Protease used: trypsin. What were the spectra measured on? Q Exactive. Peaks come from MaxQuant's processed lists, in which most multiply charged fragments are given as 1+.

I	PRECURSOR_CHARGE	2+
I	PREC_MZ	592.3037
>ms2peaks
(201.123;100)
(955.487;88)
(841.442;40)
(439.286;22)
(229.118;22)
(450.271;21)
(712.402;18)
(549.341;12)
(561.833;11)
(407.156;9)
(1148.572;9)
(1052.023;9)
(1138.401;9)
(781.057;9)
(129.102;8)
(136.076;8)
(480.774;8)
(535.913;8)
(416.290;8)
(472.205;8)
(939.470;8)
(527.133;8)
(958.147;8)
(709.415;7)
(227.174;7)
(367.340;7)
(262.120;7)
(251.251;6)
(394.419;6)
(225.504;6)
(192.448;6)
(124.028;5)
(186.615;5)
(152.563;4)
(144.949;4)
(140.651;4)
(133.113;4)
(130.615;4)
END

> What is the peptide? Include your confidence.
1) DLNEYVGFVK - 0.99

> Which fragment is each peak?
{"129.102": "y1-H2O", "136.076": "imm. Y", "201.123": "a2", "229.118": "b2", "407.156": "internal-NEY", "450.271": "y4", "472.205": "b4", "549.341": "y5", "712.402": "y6", "841.442": "y7", "955.487": "y8"}

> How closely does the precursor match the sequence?
m/z calculated: 592.3033. Resulting error: +0.6 ppm.

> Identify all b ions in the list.
b2 and b4.

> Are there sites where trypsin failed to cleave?
Count: 0.